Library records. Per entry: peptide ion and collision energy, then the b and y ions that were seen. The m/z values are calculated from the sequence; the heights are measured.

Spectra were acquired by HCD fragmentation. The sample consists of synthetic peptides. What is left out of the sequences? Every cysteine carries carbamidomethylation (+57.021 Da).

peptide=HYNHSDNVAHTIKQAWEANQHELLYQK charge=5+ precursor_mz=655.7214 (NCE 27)
147.113 666 y1
275.171 333 y2
276.619 666 b4++
301.130 666 b2
320.135 666 b5++
377.649 999 b6++
426.187 333 b11+++
434.670 999 b7++
438.235 666 y3
465.756 333 y7++
484.204 999 b8++
519.723 333 b9++
549.266 333 b14+++
551.319 333 y4
572.945 333 b15+++
588.253 333 b10++
622.325 666 y10++
629.323 666 y15+++
638.776 666 b11++
664.403 666 y5
686.846 999 y11++
695.318 333 b12++
746.387 666 y18+++
759.366 333 b13++
770.066 666 y19+++
779.886 999 y12++
782.365 333 b20+++
793.445 666 y6
815.405 999 y13++
879.434 999 y14++
908.456 333 y23+++
908.760 666 b23+++
930.504 666 y7
943.481 666 y15++
946.455 333 b24+++

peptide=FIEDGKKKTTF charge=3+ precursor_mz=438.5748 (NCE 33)
166.086 423 y1
261.160 129 b2
267.134 282 y2
368.182 24 y3
376.737 24 y6++
390.202 24 b3
405.248 447 y7++
462.761 435 y8++
496.277 259 y4
527.282 999 y9++
574.819 129 b10++
583.824 964 y10++
624.372 317 y5
752.466 35 y6
809.488 141 y7
924.515 176 y8
1053.557 71 y9

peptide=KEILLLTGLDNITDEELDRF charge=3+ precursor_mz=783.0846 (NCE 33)
166.086 80 y1
258.145 100 b2
322.187 410 y2
371.229 260 b3
406.268 10 b7++
437.214 230 y3
484.313 270 b4
512.733 20 y8++
548.834 20 b10++
550.298 350 y4
597.397 480 b5
605.856 50 b11++
679.341 320 y5
710.481 320 b6
712.922 30 b13++
808.384 410 y6
811.529 130 b7
868.550 190 b8
923.411 509 y7
981.634 90 b9
1024.458 999 y8
1096.661 120 b10
1137.542 70 y9
1210.704 180 b11
1251.585 40 y10
1323.788 20 b12
1366.612 30 y11

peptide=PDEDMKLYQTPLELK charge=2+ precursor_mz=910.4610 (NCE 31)
147.113 300 y1
213.087 320 b2
260.197 619 y2
342.130 260 b3
389.239 220 y3
457.157 999 b4
502.324 60 y4
588.197 380 b5
599.376 949 y5
616.866 80 y10++
659.803 130 b11++
682.386 160 y11++
700.424 450 y6
716.292 450 b6
739.900 60 y12++
780.866 190 b13++
804.421 260 y13++
828.483 260 y7
829.376 490 b7
837.408 40 b14++
861.935 140 y14++
991.546 859 y8
1104.630 779 y9
1120.498 190 b9
1221.546 310 b10
1232.725 300 y10
1363.765 160 y11
1560.725 80 b13

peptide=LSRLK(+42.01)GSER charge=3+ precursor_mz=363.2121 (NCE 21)
320.711 20 b5++
391.194 10 y3
444.257 90 y7++
448.215 90 y4
487.773 999 y8++
618.321 10 y5

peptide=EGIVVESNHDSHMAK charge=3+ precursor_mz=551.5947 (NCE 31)
147.113 70 y1
187.071 110 b2
218.150 120 y2
300.155 70 b3
349.190 80 y3
399.224 10 b4
413.187 60 y7++
470.209 50 y8++
486.249 20 y4
513.725 260 y9++
573.281 70 y5
578.246 539 y10++
627.780 999 y11++
677.314 519 y12++
688.308 100 y6
733.856 50 y13++
762.367 30 y14++
825.367 80 y7
939.410 40 y8
1026.442 110 y9
1155.485 80 y10
1254.553 10 y11

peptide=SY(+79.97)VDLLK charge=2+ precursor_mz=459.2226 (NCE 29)
147.113 679 y1
260.197 370 y2
331.069 959 b2
373.281 270 y3
430.137 180 b3
488.308 400 y4
545.164 549 b4
587.376 999 y5
658.248 150 b5
830.406 430 y6